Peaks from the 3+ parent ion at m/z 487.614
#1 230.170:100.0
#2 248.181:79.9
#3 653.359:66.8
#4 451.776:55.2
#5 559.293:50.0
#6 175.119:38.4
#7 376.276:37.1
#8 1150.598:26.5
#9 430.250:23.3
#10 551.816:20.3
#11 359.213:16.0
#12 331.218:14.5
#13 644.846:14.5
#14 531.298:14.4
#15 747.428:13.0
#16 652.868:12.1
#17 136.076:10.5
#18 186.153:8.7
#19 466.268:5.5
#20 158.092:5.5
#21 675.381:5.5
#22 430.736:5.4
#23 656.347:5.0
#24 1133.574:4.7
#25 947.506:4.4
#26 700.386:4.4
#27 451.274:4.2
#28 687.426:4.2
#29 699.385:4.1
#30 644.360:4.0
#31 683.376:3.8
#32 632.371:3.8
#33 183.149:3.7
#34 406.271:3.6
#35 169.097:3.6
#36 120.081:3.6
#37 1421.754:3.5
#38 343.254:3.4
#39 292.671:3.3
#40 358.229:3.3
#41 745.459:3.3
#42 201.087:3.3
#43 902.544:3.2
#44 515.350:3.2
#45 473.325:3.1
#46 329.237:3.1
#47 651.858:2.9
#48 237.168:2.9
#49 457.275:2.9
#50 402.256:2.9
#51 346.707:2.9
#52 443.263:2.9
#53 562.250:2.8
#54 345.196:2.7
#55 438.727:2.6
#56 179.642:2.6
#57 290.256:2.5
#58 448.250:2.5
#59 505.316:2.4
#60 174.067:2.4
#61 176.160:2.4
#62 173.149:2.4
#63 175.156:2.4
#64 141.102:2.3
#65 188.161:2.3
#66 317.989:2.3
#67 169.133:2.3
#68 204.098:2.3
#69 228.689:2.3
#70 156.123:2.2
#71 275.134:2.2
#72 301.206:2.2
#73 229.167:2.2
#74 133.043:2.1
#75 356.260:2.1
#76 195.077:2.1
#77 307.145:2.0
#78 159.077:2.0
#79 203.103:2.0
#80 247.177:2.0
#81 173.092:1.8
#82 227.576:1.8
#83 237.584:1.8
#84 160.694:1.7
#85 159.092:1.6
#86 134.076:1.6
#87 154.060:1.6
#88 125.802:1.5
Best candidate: (+229.16)-EAEPLC(+57.02)K(+229.16)R
How sure: 0.95
Calculated mass: 1459.8223 Da | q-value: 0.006 | Precursor neutral mass: 1459.820 Da | Residues the ladder does not order: C6-K7
Ion assignments: 175.12 is y1 | 346.71 is y3++ | 902.54 is y5 | 451.78 is y5++ | 551.82 is y7++ | 359.21 is b1 | 430.25 is b2 | 559.29 is b3 | 656.35 is b4 | 158.09 is y1-NH3 | 515.35 is y2-NH3 | 675.38 is y3-NH3 | 443.26 is y5-NH3++ | 331.22 is a1 | 402.26 is a2 | 531.30 is a3 | 133.04 is Imm-C(cam) | 230.17 is tag ion

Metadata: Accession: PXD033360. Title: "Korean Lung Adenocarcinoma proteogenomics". Taxonomy: Homo sapiens. Experimental condition: material: lung tissue; clinical group: never-smoker lung adenocarcinoma without EGFR or ALK alteration; extract: tryptic peptides, high-pH reversed-phase fraction, global proteome; fraction: 10. The protease here was trypsin. Measured on Q Exactive (HCD).